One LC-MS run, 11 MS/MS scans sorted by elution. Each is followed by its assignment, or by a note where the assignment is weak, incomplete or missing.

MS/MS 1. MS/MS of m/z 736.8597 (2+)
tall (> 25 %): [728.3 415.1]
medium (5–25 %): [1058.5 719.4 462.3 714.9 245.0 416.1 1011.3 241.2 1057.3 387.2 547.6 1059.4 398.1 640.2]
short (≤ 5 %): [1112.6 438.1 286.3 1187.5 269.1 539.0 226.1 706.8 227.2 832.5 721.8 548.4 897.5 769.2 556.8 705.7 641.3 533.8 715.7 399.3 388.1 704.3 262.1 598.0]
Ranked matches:
1) REEPQ(deam)QQNTVSR: fairly confident
2) REEPQQ(deam)QNTVSR: doubtful
Positional isomers that this scan does not fully resolve.
Elemental formula: C58H97N21O24
Intensity explained: 70%
Backbone bonds with an ion: 8 of 11
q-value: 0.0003
Protein: Cell division protein FtsZ (ftsZ, P17865)
Annotated peaks for the first candidate:
y2-NH3 245.0
y2 262.1
b2-NH3 269.1
b2 286.3
a3 387.2
b3-NH3 398.1
b3 415.1
b3+i 416.1
y4 462.3
y6 704.3
p-H2O²⁺ 728.3
b6 769.2
y7 832.5
b7 897.5
b8 1011.3
y9 1058.5
y9+i 1059.4
b9 1112.6
y10 1187.5

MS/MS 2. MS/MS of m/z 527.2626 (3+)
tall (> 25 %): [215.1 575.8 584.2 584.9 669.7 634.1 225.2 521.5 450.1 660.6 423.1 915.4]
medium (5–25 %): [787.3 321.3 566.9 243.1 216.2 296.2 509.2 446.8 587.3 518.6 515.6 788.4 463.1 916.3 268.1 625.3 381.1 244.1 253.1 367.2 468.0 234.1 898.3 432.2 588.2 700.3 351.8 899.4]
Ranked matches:
1) ELAVNHQ(deam)SLHESSK: tentative
2) ELAVN(deam)HQSLHESSK: doubtful
Positional isomers that this scan does not fully resolve.
Protein: Uncharacterized protein YxbC (yxbC, P46327)
Annotated peaks for the first candidate:
a2 215.1
b2-H2O 225.2
y2 234.1
b2 243.1
b3-H2O 296.2
y3 321.3
y11³⁺ 423.1
y12³⁺ 446.8
y4 450.1
b5-H2O 509.2
p-H2O³⁺ 521.5
y10²⁺ 584.2
y5 587.3
y11²⁺ 634.1
y12²⁺ 669.7
y6 700.3
y7 787.3
y7+i 788.4

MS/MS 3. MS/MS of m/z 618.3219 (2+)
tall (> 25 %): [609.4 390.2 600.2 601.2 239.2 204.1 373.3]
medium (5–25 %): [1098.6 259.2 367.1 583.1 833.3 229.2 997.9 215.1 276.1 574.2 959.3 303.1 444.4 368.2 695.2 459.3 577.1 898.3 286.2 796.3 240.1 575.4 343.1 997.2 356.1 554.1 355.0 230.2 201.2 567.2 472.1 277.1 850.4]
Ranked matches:
1) HTVTQ(deam)TSLYGK: tentative
2) HTVTQTSLYGK isolated at M+1: doubtful
Deamidation and a 13C precursor both add about 1 Da.
Annotated peaks for the first candidate:
y2 204.1
b2 239.2
y3 367.1
y7-H2O²⁺ 390.2
y5 567.2
p-H2O²⁺ 609.4
y8 898.3
y10 1098.6

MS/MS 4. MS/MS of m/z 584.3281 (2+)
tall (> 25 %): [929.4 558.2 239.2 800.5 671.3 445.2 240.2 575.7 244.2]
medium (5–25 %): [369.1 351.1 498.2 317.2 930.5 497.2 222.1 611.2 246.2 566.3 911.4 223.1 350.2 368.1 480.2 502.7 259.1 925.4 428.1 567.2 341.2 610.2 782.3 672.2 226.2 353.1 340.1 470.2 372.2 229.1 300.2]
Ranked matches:
1) QKE(-h2o)EIIQAAR: doubtful
Annotated peaks:
b2-H2O 239.2
y2 246.2
y3-NH3 300.2
y3 317.2
a3 340.1
b3-H2O 350.2
b3-NH3 351.1
b3 368.1
y4-NH3 428.1
y4 445.2
b4-NH3 480.2
b4 497.2
y5 558.2
p-H2O²⁺ 575.7
b5 610.2
y6 671.3
y6+i 672.2
y7-H2O 782.3
y7 800.5
y8 911.4

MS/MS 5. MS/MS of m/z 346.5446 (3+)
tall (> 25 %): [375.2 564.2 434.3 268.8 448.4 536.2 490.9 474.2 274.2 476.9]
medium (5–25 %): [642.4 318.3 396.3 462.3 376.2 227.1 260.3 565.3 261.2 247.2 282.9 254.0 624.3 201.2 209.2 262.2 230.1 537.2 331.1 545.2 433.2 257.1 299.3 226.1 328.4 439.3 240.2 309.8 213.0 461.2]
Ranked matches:
1) GLS(-h2o)RPAVTVR: fairly confident
Elemental formula: C45H80N16O12
Intensity explained: 50%
Backbone bonds with an ion: 8 of 9
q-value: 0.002
Protein: Oligopeptide transport system permease protein OppB (oppB, P24138)
Annotated peaks:
b3 240.2
b5²⁺ 247.2
y2-NH3 257.1
y2 274.2
b6²⁺ 282.9
y3 375.2
y3+i 376.2
b4 396.3
y8²⁺ 434.3
y4 474.2
y9²⁺ 490.9
y5 545.2
b6 564.2
b6+i 565.3
y6 642.4

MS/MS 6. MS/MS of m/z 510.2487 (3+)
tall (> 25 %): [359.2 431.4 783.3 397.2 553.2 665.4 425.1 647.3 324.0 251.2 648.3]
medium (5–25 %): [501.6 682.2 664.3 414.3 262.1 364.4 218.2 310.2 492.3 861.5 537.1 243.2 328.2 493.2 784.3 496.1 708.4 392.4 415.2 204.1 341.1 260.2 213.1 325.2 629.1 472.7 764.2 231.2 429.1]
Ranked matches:
1) LFTSES(-h2o)VTEGHPDK: doubtful
2) LFT(-h2o)SESVTEGHPDK: doubtful
3) LFTSE(-h2o)SVTEGHPDK: doubtful
4) LFTS(-h2o)ESVTEGHPDK: doubtful
Positional isomers that this scan does not fully resolve.
Annotated peaks for the first candidate:
y2 262.1
y3-H2O 341.1
y3 359.2
y7²⁺ 392.4
y4 496.1
y5 553.2
b6 647.3
y6-H2O 664.3
y6 682.2
y13²⁺ 708.4
y7 783.3
y7+i 784.3

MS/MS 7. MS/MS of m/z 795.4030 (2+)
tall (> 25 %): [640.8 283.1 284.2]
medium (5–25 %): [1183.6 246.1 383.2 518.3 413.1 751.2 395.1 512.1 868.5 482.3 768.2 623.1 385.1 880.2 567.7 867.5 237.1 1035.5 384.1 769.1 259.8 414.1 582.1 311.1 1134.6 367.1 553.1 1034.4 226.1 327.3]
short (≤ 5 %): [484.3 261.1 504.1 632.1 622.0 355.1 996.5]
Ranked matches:
1) YFPGEEVQGTVHVK: confident
Elemental formula: C73H108N18O22
Intensity explained: 44%
Backbone bonds with an ion: 6 of 13
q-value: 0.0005
Protein: Sporulation-control protein spo0M (spo0M, P71088)
Annotated peaks:
y2 246.1
a2 283.1
b2 311.1
y3 383.2
y4 482.3
y12²⁺ 640.8
y8 867.5
y9 996.5

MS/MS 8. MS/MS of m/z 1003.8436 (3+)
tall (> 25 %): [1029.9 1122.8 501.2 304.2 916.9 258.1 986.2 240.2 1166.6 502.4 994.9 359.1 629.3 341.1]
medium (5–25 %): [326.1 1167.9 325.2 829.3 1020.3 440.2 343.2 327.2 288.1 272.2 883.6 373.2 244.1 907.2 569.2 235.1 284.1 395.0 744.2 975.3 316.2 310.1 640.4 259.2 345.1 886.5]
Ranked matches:
1) IGSISGSYWYENAAETIHISSLKPGTAR isolated at M+1: fairly confident
Elemental formula: C134H206N36O43
Intensity explained: 42%
Backbone bonds with an ion: 9 of 27
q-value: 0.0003
Protein: Uncharacterized protein YbbA (ybbA, P55192)
Annotated peaks:
b3-H2O 240.2
b3 258.1
a4 343.2
b5-H2O 440.2
y5 501.2
y6 629.3
y12²⁺ 640.4
y8 829.3
y17²⁺ 883.6
y19²⁺ 1029.9
y20²⁺ 1122.8
y11 1166.6

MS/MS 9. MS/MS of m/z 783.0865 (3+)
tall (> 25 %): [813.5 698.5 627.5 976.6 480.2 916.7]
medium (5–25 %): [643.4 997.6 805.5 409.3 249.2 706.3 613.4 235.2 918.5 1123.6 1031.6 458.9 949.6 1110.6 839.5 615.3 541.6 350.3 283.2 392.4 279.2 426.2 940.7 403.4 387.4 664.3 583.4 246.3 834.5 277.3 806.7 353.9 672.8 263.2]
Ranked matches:
1) QGVT(-h2o)PGLAVILIGDDPASHSYVR: doubtful
2) QGVTPGLAVILIGD(-h2o)DPASHSYVR: doubtful
3) QGVTPGLAVILIGDD(-h2o)PASHSYVR: doubtful
Positional isomers that this scan does not fully resolve.
Annotated peaks for the first candidate:
b4-H2O 350.3
b8²⁺ 353.9
b9²⁺ 403.4
y8²⁺ 458.9
y5-H2O 643.4
b8 706.3
b9 805.5
y8 916.7
b10 918.5
b11 or y9 1031.6
y22²⁺ 1110.6

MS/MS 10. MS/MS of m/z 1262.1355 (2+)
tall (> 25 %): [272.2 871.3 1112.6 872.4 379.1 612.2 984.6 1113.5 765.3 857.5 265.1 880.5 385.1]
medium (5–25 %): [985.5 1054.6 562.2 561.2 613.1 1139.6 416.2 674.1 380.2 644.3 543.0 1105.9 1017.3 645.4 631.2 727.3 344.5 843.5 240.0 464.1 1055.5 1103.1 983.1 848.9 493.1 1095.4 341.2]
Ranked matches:
1) TYNLSLDNGGDFIQIGSDGGLLPR isolated at M+1: fairly confident
Elemental formula: C110H172N30O38
Intensity explained: 57%
Backbone bonds with an ion: 9 of 23
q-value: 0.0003
Protein: Laccase (cotA, P07788)
Annotated peaks:
b2 265.1
y2 272.2
b3 379.1
b3+i 380.2
y3 385.1
a4 464.1
b5-H2O 561.2
b5-NH3 562.2
y6 612.2
y6+i 613.1
y7 727.3
y9 871.3
y10 984.6
y10+i 985.5
b10-H2O 1017.3
y11 1112.6
y11+i 1113.5

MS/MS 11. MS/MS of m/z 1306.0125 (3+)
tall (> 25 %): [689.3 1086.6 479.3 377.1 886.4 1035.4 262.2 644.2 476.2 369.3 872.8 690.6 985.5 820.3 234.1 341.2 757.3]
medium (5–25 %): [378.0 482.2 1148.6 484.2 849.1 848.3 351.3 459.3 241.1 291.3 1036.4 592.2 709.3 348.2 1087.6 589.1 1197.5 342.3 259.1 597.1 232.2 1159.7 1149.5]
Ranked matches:
1) GNSLPDLYQHLAGTLPSYMIPASIINISQMPLTSSGK isolated at M+1: fairly confident
Elemental formula: C174H280N44O54S2
Intensity explained: 39%
Backbone bonds with an ion: 9 of 36
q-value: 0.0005
Protein: Plipastatin synthase subunit B (ppsB, P39846)
Annotated peaks:
b3-H2O 241.1
b3 259.1
y3 291.3
y5 479.3
y6 592.2
y7 689.3
y8 820.3
y17²⁺ 872.8
y10 1035.4
y10+i 1036.4
b20²⁺ 1086.6
y11 1148.6
y11+i 1149.5

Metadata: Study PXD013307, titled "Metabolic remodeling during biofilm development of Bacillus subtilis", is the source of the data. The sample was taken from Bacillus subtilis subsp. subtilis NCIB 3610 = ATCC 6051 = DSM 10. Sample conditions: strain: NCIB 3610; material: pellicle biofilm cells; time: 32 h. The proteins were cleaved with trypsin. Note that fragmentation was by HCD. Fragment m/z values are accurate only to about 0.5.